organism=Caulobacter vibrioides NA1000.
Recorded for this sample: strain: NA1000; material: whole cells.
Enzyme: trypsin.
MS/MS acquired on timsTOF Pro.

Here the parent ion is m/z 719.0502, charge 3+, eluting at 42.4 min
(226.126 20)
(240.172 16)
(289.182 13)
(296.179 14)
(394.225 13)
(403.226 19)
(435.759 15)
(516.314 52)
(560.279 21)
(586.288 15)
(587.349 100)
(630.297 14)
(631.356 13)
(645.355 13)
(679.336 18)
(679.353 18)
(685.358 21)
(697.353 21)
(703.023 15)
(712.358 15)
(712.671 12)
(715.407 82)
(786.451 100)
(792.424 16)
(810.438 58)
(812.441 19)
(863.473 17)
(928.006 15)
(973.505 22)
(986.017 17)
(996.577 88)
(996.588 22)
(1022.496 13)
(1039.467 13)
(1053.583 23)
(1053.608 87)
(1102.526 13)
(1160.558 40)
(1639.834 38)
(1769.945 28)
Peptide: IAAEGPSALYEGPIAQAIVER - 99%
Mods: none
Formula: C96H155N25O31
Calculated mass: 2154.1321 Da
Intensity explained: 57%
Bonds covered: 11 of 20
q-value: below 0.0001
Protein's organism: Caulobacter vibrioides
Peak labels:
(226.126 20) "n/a"
(240.172 16) "n/a"
(289.182 13) "n/a"
(296.179 14) "n/a"
(394.225 13) "n/a"
(403.226 19) "y3"
(435.759 15) "n/a"
(516.314 52) "y4"
(560.279 21) "n/a"
(586.288 15) "n/a"
(587.349 100) "y5"
(630.297 14) "n/a"
(631.356 13) "n/a"
(645.355 13) "n/a"
(679.336 18) "b8-H2O"
(679.353 18) "n/a"
(685.358 21) "n/a"
(697.353 21) "b8"
(703.023 15) "n/a"
(712.358 15) "n/a"
(712.671 12) "n/a"
(715.407 82) "y6"
(786.451 100) "y7"
(792.424 16) "b9-H2O"
(810.438 58) "b9"
(812.441 19) "n/a"
(863.473 17) "n/a"
(928.006 15) "n/a"
(973.505 22) "b10"
(986.017 17) "y19²⁺"
(996.577 88) "n/a"
(996.588 22) "y9"
(1022.496 13) "n/a"
(1039.467 13) "n/a"
(1053.583 23) "n/a"
(1053.608 87) "y10"
(1102.526 13) "b11"
(1160.558 40) "n/a"
(1639.834 38) "b17"
(1769.945 28) "n/a"